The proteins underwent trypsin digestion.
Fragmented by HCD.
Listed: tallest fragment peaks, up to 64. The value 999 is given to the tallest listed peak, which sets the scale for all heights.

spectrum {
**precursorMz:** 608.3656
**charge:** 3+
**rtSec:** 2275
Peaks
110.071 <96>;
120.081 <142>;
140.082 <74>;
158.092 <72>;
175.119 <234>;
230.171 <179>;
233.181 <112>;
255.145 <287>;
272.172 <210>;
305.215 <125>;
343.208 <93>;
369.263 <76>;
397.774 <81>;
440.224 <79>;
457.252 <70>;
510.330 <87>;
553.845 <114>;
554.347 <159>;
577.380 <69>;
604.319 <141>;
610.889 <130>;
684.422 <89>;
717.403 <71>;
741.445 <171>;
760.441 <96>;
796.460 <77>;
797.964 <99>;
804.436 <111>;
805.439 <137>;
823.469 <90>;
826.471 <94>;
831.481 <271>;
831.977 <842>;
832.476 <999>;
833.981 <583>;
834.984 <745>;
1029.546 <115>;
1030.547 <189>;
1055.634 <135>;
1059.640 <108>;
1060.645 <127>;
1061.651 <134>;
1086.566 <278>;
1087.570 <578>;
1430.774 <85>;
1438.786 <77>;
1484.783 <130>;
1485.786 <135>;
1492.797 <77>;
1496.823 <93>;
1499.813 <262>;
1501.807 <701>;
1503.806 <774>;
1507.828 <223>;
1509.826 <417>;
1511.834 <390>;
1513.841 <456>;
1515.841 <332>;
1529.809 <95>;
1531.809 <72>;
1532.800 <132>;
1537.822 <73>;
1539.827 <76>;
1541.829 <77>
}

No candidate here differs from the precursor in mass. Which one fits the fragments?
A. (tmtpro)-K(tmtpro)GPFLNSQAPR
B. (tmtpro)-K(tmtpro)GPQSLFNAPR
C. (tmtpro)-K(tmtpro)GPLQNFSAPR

Option B: (tmtpro)-K(tmtpro)GPQSLFNAPR. Matched ions (b and y): 7 for A, 13 for B and 7 for C.

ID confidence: 0.99
Marked peaks: 120.081 = F immonium, 158.092 = y(1)-NH3, 175.119 = y(1), 255.145 = y(2)-NH3, 272.172 = y(2), 305.215 = tag ion, 343.208 = y(3), 369.263 = b(1)++, 397.774 = b(2)++, 440.224 = y(4)-NH3, 457.252 = y(4), 510.330 = b(4)++, 553.845 = b(5)++, 604.319 = y(5), 717.403 = y(6), 804.436 = y(7), 1029.546 = y(9), 1086.566 = y(10)